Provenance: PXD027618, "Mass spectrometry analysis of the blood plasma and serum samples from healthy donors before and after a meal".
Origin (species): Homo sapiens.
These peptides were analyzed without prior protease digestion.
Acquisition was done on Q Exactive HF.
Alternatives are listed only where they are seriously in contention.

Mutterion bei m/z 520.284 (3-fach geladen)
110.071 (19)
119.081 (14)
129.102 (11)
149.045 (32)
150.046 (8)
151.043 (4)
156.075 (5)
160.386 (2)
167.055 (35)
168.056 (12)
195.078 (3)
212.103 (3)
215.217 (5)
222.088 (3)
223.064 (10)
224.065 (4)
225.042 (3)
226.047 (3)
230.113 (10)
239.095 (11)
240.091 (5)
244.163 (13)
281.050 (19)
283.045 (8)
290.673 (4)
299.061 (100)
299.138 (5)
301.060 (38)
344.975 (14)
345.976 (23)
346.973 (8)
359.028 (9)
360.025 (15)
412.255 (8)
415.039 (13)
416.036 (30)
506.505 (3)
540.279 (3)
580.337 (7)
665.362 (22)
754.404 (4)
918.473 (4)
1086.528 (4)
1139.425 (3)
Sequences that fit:
- TQPRGPPASSPAPAPK (prob. 90%)
Modifications: none; Theoretical neutral mass: 1557.8263 Da; Explained intensity: 15%; Backbone bonds with an ion: 6 of 15; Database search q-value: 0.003; Observed mass: 1557.830 Da; Order not fixed by the main ion series: T1-Q2, P3-G5, P6-A8, P11-A12, P13-A14, P15-K16
What each peak is: 244.163 = y2; 412.255 = y4; 580.337 = y6; 290.673 = y6 2+; 754.404 = y8; 665.362 = y14 2+; 230.113 = b2; 540.279 = b5; 129.102 = y1-H2O; 212.103 = b2-H2O